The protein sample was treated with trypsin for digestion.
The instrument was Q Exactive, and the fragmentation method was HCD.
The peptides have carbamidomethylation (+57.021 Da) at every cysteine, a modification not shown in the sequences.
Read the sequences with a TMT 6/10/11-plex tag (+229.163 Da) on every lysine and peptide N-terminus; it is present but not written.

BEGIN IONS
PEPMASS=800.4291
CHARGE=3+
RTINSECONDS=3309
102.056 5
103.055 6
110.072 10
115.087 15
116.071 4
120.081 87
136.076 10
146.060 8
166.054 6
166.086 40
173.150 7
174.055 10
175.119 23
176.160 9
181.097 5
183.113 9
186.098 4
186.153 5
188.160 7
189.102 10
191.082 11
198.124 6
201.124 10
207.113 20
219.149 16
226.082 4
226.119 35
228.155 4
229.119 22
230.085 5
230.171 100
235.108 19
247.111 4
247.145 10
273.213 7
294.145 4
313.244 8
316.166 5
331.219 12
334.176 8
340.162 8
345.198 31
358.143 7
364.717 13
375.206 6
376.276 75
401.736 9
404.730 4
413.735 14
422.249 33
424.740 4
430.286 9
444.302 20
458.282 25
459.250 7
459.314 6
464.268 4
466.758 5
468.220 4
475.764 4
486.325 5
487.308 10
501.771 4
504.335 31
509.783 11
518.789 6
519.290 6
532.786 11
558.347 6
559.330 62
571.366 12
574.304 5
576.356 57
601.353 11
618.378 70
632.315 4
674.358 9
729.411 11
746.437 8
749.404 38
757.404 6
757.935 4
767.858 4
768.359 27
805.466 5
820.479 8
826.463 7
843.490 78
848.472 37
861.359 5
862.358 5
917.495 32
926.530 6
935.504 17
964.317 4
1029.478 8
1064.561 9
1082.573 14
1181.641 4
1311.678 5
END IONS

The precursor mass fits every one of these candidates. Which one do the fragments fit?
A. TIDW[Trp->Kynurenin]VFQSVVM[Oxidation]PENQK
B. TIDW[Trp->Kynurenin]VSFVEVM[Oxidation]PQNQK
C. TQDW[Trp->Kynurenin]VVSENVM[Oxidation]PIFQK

The answer is B, TIDW[Trp->Kynurenin]VSFVEVM[Oxidation]PQNQK. The counts of b and y ions that match are 8 for A, 14 for B and 4 for C.

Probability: 0.90
Matched peaks: 102.056 -> E immonium, 120.081 -> F immonium, 198.124 -> int. PQ-CO, 201.124 -> int. ID-CO, 207.113 -> int. SF-CO, 219.149 -> int. FV-CO, 226.119 -> int. PQ, 229.119 -> int. ID, 230.171 -> intact tag, 235.108 -> int. SF, 247.111 -> int. VM[Oxidation], 247.145 -> int. FV, 316.166 -> int. VSF-H2O, 331.219 -> b1, 334.176 -> int. VSF, 340.162 -> int. PQN, 376.276 -> y1, 413.735 -> y5-NH3++, 422.249 -> y5++, 444.302 -> b2, 468.220 -> int. PQNQ, 486.325 -> y2-H2O, 487.308 -> y2-NH3, 504.335 -> y2, 559.330 -> b3, 601.353 -> y3-NH3, 618.378 -> y3, 729.411 -> y4-NH3, 746.437 -> y4, 749.404 -> b4, 820.479 -> a5, 826.463 -> y5-NH3, 843.490 -> y5, 848.472 -> b5, 917.495 -> b6-H2O, 926.530 -> y6-CH4SO, 935.504 -> b6, 1064.561 -> b7-H2O, 1082.573 -> b7, 1181.641 -> b8